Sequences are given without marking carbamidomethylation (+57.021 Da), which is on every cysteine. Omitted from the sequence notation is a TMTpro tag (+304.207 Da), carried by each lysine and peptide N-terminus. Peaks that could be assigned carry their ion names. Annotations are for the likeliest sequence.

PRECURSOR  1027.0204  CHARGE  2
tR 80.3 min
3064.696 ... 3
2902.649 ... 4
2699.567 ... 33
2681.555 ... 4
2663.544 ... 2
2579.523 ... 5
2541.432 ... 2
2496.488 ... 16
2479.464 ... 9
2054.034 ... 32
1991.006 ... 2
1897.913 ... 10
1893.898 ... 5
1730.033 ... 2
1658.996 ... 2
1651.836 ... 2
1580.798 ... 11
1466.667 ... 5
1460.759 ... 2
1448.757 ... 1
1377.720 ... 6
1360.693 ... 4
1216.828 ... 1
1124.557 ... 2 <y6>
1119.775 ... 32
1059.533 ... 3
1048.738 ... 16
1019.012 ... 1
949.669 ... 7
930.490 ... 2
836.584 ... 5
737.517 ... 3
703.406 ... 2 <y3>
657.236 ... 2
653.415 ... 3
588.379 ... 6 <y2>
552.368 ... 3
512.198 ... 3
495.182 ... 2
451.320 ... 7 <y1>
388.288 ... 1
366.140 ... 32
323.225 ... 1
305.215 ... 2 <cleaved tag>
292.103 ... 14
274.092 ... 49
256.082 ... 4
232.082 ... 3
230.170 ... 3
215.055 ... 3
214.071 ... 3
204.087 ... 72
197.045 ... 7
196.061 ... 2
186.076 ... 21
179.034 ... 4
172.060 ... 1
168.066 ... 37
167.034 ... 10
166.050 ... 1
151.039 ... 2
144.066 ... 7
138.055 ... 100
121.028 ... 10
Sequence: GFCFLEYEDHK [0.90]
Modified residues: only the fixed ones | Theoretical neutral mass: 2052.0272 Da | Precursor mass error: -0.5 ppm | Backbone bonds with an ion: 4 of 10

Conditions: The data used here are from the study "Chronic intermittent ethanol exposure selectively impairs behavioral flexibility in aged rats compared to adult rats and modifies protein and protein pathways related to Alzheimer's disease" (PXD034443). Source species: Rattus norvegicus. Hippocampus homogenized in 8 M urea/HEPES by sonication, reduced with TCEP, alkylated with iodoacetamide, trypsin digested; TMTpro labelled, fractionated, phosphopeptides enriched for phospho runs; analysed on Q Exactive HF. Sample details: material: hippocampus; time: young adult (8 weeks old at start); tmt mix: ethanol gavage and water gavage rats; fraction: 4. The digesting enzyme was trypsin. The experiment used Q Exactive HF as its mass spectrometer.